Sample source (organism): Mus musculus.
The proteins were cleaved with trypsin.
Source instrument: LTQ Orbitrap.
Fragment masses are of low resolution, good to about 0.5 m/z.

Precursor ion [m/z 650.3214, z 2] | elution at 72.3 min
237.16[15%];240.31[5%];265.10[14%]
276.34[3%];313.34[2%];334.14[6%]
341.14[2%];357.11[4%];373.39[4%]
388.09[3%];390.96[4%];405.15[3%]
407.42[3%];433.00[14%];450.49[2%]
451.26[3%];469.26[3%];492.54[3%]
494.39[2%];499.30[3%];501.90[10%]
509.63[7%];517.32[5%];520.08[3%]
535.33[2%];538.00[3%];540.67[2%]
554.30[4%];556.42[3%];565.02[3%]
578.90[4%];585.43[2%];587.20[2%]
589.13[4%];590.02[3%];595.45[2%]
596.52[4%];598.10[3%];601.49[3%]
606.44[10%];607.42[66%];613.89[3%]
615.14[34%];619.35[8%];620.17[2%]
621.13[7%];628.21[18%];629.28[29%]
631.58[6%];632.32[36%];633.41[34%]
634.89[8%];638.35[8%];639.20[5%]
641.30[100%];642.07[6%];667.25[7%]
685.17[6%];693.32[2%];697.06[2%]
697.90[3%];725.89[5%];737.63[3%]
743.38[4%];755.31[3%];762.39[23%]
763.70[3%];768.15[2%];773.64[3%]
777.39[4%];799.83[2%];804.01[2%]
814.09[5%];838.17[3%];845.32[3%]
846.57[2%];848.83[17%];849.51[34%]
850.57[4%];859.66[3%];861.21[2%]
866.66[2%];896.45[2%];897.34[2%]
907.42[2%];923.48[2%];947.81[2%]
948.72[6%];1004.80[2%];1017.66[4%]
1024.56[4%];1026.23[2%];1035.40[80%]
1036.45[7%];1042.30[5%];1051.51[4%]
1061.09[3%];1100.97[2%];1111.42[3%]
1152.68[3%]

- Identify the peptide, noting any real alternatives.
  {"TYSVSFPMFSK(+6)": "99%"}

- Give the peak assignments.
  y5 (615.14), y6 (762.39), y7 (849.51), y9 (1035.40), b2 (265.10), b4 (451.26), b6 (685.17), b3-H2O (334.14), b4-H2O (433.00), b6-H2O (667.25), a2 (237.16), prec-H2O²⁺ (641.30), y7 iso1 (850.57), y9 iso1 (1036.45)